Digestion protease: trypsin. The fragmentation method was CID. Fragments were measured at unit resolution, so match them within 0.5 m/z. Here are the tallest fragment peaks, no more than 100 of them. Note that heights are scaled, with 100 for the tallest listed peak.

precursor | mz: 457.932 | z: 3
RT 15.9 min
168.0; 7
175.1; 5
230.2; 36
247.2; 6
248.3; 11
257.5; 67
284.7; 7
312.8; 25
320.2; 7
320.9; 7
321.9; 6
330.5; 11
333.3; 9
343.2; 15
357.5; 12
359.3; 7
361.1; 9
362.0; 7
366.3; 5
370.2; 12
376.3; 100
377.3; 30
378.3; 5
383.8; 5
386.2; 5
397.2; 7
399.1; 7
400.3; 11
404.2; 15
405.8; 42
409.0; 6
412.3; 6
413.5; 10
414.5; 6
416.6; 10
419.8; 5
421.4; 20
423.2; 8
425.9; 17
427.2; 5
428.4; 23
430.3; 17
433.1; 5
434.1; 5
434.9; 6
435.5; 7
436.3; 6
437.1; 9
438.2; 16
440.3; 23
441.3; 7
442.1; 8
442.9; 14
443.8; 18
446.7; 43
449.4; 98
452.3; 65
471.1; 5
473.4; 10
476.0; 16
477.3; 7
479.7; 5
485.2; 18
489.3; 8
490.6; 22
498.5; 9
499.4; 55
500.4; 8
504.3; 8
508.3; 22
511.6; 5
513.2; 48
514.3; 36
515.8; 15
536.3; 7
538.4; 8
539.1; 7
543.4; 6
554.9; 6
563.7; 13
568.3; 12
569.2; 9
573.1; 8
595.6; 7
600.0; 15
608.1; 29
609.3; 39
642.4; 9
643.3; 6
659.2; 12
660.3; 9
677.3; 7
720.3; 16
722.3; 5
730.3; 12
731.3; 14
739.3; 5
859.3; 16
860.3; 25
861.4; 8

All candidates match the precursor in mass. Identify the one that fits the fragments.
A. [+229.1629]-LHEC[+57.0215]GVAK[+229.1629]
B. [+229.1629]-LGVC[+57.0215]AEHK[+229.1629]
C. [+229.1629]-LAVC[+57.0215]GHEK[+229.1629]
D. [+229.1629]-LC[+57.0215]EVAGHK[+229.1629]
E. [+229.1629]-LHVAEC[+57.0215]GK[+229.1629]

Selected: B, [+229.1629]-LGVC[+57.0215]AEHK[+229.1629]. b and y ions that find a matching peak: 7 for A, 15 for B, 13 for C, 10 for D and 9 for E.

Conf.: high, 99%
What each peak is: y1 +K[+229.1629] = 376.3, y2 +H = 513.2, y2++ = 257.5, y3 +E = 642.4, y4++ +A = 357.5, y5++ +C[+57.0215] = 437.1, b1 +[+229.1629]-L = 343.2, b2 +G = 400.3, b3 +V = 499.4, b4 +C[+57.0215] = 659.2, b5 +A = 730.3, b6 +E = 859.3, b6++ = 430.3, p-H2O+++ = 452.3, y1 isotope = 377.3, b3 isotope = 500.4